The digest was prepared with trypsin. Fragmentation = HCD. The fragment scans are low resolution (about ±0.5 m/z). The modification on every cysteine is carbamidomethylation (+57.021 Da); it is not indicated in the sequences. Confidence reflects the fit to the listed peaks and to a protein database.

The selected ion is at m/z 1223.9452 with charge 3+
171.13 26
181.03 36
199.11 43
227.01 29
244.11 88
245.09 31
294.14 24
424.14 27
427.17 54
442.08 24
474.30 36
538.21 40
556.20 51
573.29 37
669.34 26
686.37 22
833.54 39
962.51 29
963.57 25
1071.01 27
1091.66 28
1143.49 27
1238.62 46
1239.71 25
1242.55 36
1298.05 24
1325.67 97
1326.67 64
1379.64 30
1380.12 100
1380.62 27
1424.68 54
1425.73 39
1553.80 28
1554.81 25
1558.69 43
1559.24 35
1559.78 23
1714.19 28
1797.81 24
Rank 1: DQPTIDEIFQDLDTNKDKEVSFEEFIVLVSR (confidence 0.99)
PTMs: none
Molecular formula: C163H253N39O57
Precursor mass error: +1.1 ppm
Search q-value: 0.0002
Measured neutral mass: 3668.814 Da
Order not fixed by the main ion series: D1-Q2, D6-I8, F9-Q10, D11-K18, V29-R31
Annotated peaks:
171.13 26 b3^2+
181.03 36 y3^2+
199.11 43 ?
227.01 29 b2-NH3
244.11 88 b2
245.09 31 ?
294.14 24 ?
424.14 27 b4-H2O
427.17 54 ?
442.08 24 b4
474.30 36 y4
538.21 40 b5-NH3
556.20 51 ?
573.29 37 y5
669.34 26 y6-NH3
686.37 22 y6
833.54 39 y7
962.51 29 y8
963.57 25 ?
1071.01 27 y18^2+ or y27-H2O^3+
1091.66 28 y9
1143.49 27 ?
1238.62 46 y10
1239.71 25 y10 isotope
1242.55 36 y21^2+
1298.05 24 ?
1325.67 97 y11
1326.67 64 y11 isotope
1379.64 30 ?
1380.12 100 y23^2+
1380.62 27 ?
1424.68 54 y12
1425.73 39 y12 isotope
1553.80 28 y13
1554.81 25 y13 isotope
1558.69 43 y26^2+
1559.24 35 ?
1559.78 23 ?
1714.19 28 y29^2+
1797.81 24 ?